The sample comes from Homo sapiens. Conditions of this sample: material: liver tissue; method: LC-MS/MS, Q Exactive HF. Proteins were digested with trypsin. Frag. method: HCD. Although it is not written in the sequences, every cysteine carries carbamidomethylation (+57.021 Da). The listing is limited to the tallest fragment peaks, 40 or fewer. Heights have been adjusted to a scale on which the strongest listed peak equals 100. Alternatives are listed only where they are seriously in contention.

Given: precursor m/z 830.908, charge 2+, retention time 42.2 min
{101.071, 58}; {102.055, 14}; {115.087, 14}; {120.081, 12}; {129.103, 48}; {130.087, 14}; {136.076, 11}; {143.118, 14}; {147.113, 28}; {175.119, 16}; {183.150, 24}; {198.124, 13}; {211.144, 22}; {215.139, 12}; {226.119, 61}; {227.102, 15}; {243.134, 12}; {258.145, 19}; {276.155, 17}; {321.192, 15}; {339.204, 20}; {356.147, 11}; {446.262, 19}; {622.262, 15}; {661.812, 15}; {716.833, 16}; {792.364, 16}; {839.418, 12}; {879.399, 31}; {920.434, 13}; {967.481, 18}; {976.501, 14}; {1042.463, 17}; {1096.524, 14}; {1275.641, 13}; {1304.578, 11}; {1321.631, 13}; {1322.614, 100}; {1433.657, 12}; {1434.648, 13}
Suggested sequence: LPQPEEGATYEGIQ(deam)K - 75%; IPQPEEGATYEGIQ(deam)K - 25%
What each peak is (best match):
mz,ion
1322.614,y12+
226.119,int(PQ)
101.071,imm. Q
129.103,y1-H2O+
147.113,y1+
183.150,a2+
211.144,b2+
339.204,b3+
446.262,y4+
258.145,y2-H2O+
967.481,y9+
276.155,y2+
716.833,y13-H2O++
227.102,int(PE)
321.192,b3-H2O+
661.812,y12++
102.055,imm. E
1096.524,y10+
130.087,y1-NH3+
1434.648,y13-NH3+ M+1
198.124,int(PQ-CO)
215.139,int(IQ(deam)-CO)
1433.657,y13-NH3+
839.418,y7+
243.134,int(IQ(deam))
356.147,int(PEE)
136.076,imm. Y